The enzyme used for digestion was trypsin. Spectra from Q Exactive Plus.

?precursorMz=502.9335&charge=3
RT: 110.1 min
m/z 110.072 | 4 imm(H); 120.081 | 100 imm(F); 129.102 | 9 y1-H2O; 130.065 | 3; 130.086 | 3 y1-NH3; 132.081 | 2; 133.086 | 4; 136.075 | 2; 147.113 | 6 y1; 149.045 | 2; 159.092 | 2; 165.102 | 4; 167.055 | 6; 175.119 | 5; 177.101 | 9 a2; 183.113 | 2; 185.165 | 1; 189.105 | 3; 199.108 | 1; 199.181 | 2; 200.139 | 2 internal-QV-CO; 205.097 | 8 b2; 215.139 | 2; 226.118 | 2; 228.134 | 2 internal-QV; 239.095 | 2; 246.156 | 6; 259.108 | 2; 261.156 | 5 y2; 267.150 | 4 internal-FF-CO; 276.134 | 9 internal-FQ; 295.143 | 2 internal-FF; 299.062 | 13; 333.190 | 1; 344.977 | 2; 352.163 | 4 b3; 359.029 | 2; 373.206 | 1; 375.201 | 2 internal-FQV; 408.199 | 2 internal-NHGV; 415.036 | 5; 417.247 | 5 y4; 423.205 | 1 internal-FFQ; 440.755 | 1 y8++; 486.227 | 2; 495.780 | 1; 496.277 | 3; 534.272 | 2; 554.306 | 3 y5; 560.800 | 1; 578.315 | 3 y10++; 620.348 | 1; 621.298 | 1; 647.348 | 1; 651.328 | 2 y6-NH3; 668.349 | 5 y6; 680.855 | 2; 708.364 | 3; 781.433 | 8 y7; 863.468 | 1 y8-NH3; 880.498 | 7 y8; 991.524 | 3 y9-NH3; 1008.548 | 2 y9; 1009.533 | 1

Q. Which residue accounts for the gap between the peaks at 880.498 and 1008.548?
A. The match is glutamine (Q): gap 128.050, residue mass 128.059.

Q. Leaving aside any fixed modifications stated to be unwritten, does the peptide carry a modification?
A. No, there is none to report.

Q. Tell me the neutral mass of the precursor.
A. The neutral mass is 1505.779 Da, from (m/z − 1.00728) × 3.

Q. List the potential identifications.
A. FGFFQVINHGVNK
Reliability: 99%
Other contenders: none